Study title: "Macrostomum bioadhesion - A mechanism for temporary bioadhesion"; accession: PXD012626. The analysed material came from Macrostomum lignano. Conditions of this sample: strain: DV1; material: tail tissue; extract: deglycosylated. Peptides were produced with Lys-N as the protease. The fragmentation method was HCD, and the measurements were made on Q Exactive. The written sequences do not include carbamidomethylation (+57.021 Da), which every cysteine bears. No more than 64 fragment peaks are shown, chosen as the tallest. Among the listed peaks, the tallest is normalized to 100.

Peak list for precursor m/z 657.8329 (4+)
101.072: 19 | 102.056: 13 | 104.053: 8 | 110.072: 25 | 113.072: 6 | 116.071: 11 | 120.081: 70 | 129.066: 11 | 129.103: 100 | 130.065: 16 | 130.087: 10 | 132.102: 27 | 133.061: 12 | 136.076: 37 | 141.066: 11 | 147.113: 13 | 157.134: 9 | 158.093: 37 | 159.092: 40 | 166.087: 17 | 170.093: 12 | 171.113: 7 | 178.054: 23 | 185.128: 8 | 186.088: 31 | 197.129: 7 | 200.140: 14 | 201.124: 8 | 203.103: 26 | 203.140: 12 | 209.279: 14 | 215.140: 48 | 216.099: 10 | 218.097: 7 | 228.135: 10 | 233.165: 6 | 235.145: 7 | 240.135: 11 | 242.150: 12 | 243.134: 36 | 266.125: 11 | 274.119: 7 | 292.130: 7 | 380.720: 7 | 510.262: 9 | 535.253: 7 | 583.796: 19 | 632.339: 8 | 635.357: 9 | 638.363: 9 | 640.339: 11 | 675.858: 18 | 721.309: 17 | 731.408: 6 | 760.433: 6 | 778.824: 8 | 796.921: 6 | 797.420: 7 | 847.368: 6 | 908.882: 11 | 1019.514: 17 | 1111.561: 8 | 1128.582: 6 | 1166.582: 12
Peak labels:
101.072 → imm. Q
102.056 → imm. E
120.081 → imm. F
129.103 → y1-H2O
130.087 → y1-NH3
136.076 → imm. Y
147.113 → y1
159.092 → imm. W
240.135 → b2-NH3
274.119 → int(FGS-H2O)
292.130 → int(FGS)
380.720 → y6²⁺
510.262 → y9²⁺
535.253 → b4
583.796 → y10²⁺
640.339 → y11²⁺
675.858 → y12²⁺
760.433 → y6
1019.514 → y9
1166.582 → y10
Best candidate: KQYDWKDSNLALFGSDTERQVK (probable, 90%)
Calculated monoisotopic mass: 2627.2980 Da | Error: +1.7 ppm | Intensity explained: 42% | Backbone bonds with an ion: 7 of 21 | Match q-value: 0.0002 | Neutral mass: 2627.302 Da | Residues whose order the peaks leave open: K1-D4, W5-L10, G14-D16, T17-V21